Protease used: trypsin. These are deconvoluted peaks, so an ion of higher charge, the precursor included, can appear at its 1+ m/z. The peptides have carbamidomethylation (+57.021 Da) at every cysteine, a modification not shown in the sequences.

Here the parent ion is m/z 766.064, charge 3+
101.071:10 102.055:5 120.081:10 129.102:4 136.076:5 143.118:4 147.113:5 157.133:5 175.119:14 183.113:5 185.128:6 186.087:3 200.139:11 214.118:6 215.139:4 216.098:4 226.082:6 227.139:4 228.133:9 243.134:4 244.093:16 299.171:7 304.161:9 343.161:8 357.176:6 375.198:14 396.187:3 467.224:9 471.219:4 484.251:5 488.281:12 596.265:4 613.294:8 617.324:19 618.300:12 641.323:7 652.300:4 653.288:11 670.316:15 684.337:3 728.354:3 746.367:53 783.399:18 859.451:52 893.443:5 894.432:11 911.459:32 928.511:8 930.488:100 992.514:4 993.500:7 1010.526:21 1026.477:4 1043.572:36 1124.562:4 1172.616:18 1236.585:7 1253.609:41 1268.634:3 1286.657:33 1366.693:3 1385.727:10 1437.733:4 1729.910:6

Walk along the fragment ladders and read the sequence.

The 3+ precursor ion, m/z 766.064, has neutral mass 2295.170 Da.

Start at 19.018 (water plus a proton) and follow the y series from the C-terminus:
y1 175.119: +156.101 = R
y2 304.161: +129.042 = E
y3 375.198: +71.037 = A
y4 488.281: +113.083 = L/I
y5 617.324: +129.043 = E
y6 746.367: +129.043 = E
y7 859.451: +113.084 = L/I
y8 930.488: +71.037 = A
y9 1043.572: +113.084 = L/I
y10 1172.616: +129.044 = E
y11 1286.657: +114.041 = N
y12 1385.727: +99.070 = V
Difference between MH+ and the last y ion: 910.45 = unidentified residues

b series, N-terminal residue first, counted from a proton (1.007):
b2 228.133: +227.126 = a gap that fits A + R, or L/I + N, or Q + V (order open)
b3 299.171: +71.038 = A
b5 484.251: +185.080 = a gap that fits A + N, or G + Q (order open)
b6 613.294: +129.043 = E
b7 670.316: +57.022 = G
b8 783.399: +113.083 = L/I
b9 911.459: +128.060 = Q
b10 1010.526: +99.067 = V
b11 1124.562: +114.036 = N
b12 1253.609: +129.047 = E
b13 1366.693: +113.084 = L/I
b14 1437.733: +71.040 = A

Putting the steps together: {227.126}A{185.080}EGLQVNELALEELAER. This is not a full sequence. I and L are not distinguished.

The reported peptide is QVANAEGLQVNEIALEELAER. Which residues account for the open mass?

QV accounts for the 227.126 gap (calc. 227.127).
NA accounts for the 185.080 gap (calc. 185.080).
Peptide mass: 2295.171 Da (calculated).

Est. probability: 99%
Fragment matches: y1 = 175.12; y2 = 304.16; y3 = 375.20; y4 = 488.28; y5 = 617.32; y6 = 746.37; y7 = 859.45; y8 = 930.49; y9 = 1043.57; y10 = 1172.62; y11 = 1286.66; y12 = 1385.73; b2 = 228.13; b3 = 299.17; b5 = 484.25; b6 = 613.29; b7 = 670.32; b8 = 783.40; b9 = 911.46; b10 = 1010.53; b11 = 1124.56; b12 = 1253.61; b13 = 1366.69; b14 = 1437.73; y6-H2O = 728.35; b4-NH3 = 396.19; b5-NH3 = 467.22; b6-NH3 = 596.27; b7-H2O = 652.30; b7-NH3 = 653.29; b9-H2O = 893.44; b9-NH3 = 894.43; b10-H2O = 992.51; b10-NH3 = 993.50; b12-NH3 = 1236.59; a1 = 101.07; a2 = 200.14; internal-IA-CO = 157.13; internal-IA = 185.13; internal-AN = 186.09; internal-VN = 214.12; internal-EI-CO = 215.14; internal-NE-CO = 216.10; internal-NE-H2O = 226.08; internal-EI = 243.13; internal-NE = 244.09; internal-VNE = 343.16; internal-NEI = 357.18; internal-QVNE = 471.22; Imm-E = 102.06